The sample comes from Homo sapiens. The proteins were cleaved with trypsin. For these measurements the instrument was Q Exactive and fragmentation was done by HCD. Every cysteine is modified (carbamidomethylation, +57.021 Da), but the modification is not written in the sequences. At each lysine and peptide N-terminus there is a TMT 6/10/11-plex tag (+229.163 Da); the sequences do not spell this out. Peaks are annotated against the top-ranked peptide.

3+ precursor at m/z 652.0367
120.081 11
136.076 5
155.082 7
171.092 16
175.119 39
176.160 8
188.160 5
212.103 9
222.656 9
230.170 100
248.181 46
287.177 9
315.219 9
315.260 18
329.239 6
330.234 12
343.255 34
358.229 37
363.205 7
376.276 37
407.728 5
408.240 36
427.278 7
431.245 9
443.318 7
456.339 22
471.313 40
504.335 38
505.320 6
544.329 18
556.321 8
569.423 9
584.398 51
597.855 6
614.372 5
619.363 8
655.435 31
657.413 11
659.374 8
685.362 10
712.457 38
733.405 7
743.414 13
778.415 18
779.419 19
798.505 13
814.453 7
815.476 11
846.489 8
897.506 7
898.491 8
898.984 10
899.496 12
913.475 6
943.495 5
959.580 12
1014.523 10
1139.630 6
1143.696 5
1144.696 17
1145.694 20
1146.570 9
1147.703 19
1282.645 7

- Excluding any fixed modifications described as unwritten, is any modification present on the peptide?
  No modification to report.

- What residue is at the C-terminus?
  Arginine [R].

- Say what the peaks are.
  230.170 tag ion
584.398 b3
471.313 b2
175.119 y1
712.457 b5
358.229 b1
408.240 y6(2+)
655.435 b4
330.234 a1
815.476 y6
685.362 y5-NH3
1014.523 y8-NH3
222.656 y3(2+)
287.177 y4(2+)
556.321 y4-NH3
443.318 a2
427.278 y3-NH3
1282.645 y11-NH3
1139.630 b9
913.475 y7-NH3

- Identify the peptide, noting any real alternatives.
  QLLAGPNTDLEELRR 99%

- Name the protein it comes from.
  TBC1 domain family member 22A (TBC1D22A, Q8WUA7), residues 203 to 217.